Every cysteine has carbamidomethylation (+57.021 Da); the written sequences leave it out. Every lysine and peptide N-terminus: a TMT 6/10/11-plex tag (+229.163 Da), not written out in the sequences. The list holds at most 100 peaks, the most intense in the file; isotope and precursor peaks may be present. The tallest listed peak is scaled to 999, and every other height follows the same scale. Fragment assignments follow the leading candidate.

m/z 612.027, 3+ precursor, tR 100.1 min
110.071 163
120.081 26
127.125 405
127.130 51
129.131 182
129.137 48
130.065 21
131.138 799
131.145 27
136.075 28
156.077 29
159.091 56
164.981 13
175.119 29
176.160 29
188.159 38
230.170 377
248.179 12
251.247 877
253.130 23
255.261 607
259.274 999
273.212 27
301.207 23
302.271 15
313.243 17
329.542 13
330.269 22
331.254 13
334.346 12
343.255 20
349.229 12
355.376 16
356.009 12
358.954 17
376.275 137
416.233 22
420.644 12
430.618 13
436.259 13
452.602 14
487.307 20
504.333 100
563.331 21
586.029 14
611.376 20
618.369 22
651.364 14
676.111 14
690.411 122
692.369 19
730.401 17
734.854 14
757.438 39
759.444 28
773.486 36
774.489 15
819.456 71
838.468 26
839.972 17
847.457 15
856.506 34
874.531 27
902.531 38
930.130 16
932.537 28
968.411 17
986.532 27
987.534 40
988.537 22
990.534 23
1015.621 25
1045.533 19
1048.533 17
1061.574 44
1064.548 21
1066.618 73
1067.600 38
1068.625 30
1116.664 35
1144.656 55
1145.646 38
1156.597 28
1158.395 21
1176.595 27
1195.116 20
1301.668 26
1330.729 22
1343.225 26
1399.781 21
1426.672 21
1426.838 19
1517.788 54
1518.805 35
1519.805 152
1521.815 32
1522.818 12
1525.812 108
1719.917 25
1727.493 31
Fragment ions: no ion series assigned
Possible peptides: no reliable match
Observed mass: 1833.059 Da

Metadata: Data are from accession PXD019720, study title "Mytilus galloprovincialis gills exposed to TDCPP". Biological source: Mytilus galloprovincialis. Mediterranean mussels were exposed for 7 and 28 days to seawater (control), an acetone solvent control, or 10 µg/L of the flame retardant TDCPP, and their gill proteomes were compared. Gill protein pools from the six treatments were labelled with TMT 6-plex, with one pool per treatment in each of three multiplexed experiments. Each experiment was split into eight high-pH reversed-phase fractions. Sample details: run type: fraction series; material: gills; mixed conditions: control, solvent control (acetone) and TDCPP 10 µg/L at 7 and 28 days; extract: high pH reversed-phase peptide fraction; fraction: fraction 5. Cleaved with trypsin. The spectra were recorded on LTQ Orbitrap Elite.